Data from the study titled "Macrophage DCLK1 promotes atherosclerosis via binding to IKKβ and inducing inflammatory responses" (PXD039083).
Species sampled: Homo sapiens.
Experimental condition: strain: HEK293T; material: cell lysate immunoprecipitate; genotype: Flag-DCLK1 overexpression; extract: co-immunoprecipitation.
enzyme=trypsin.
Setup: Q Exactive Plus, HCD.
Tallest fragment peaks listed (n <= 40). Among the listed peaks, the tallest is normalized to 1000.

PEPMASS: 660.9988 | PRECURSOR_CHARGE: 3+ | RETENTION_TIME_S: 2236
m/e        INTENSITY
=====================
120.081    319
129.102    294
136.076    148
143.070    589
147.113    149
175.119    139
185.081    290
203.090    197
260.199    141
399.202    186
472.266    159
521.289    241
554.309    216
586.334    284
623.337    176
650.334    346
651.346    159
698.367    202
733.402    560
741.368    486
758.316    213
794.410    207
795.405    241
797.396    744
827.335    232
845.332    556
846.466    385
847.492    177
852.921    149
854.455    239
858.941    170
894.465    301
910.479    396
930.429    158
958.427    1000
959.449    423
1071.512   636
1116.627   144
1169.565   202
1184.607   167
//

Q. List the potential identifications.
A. {"DRPMEESLLLFEAM(+15.99)RK": "99%"}

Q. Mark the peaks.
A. 120.081 is imm. F; 129.102 is y1-H2O+; 147.113 is y1+; 399.202 is y6++; 521.289 is y4+; 586.334 is y5-CH4SO+; 650.334 is y5+; 733.402 is y6-CH4SO+; 758.316 is b6+; 797.396 is y6+; 827.335 is b7-H2O+; 910.479 is y7+; 930.429 is a8+; 958.427 is b8+; 1071.512 is b9+; 1184.607 is b10+

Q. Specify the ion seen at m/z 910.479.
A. The peak at m/z 910.479 belongs to y7+, i.e. the last 7 residues (LFEAMRK), charge 1+.

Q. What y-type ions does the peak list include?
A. y1, y4, y5, y6 and y7.

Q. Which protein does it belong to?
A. Glutamine--tRNA ligase (QARS1, P47897), residues 377 to 392.